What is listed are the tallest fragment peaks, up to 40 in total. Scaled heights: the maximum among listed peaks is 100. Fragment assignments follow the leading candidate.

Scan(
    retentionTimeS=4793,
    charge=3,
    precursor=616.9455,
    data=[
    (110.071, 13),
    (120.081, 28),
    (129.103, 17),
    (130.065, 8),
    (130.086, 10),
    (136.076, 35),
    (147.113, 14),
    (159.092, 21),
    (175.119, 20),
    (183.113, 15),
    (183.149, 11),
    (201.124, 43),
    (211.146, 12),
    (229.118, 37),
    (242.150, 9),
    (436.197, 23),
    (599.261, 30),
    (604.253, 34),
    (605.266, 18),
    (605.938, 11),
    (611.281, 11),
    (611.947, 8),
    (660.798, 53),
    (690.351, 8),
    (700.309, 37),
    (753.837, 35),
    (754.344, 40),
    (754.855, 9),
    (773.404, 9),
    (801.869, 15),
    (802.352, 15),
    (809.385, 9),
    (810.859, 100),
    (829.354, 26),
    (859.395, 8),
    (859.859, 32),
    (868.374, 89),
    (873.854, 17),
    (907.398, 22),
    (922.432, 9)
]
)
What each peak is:
m/z 175.119: y1 +R
m/z 436.197: y3 +C[Carbamidomethyl]T
m/z 599.261: y4 +Y
m/z 700.309: y5 +T
m/z 829.354: y6 +E
m/z 604.253: y9 2+ +NE[Cation:Na]L
m/z 660.798: y10 2+ +L
m/z 753.837: y11 2+ +W
m/z 810.859: y12 2+ +N
m/z 868.374: y13 2+ +D
m/z 229.118: b2 +LD
m/z 907.398: b7
m/z 802.352: y12-NH3 2+
m/z 859.859: y13-NH3 2+
m/z 201.124: a2
m/z 136.076: immonium Y
m/z 159.092: immonium W
m/z 754.344: y11 2+ M+1
Shortlist:
1. LDNWLNELETYC[Carbamidomethyl]TR and a sodium ion in place of a proton (+21.982 Da), position not fixed by the fragments - strong, 90%
Protein match: Ras-related protein Rab-18 (Rab18, P35293)
Residues: 99-112
Taxon: Mus musculus
Neutral mass: 1847.815 Da

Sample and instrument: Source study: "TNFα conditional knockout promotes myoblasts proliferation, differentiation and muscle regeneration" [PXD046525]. Sample origin: Mus musculus. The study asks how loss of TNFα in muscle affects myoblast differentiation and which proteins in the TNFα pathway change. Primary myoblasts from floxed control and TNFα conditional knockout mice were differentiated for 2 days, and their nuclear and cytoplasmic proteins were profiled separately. Sample details: material: primary myoblasts; genotype: floxed control (Tnf flox); time: 2 days differentiation; extract: cytoplasmic protein fraction. For digestion, trypsin was used. Run on Orbitrap Exploris 480, fragmented with HCD.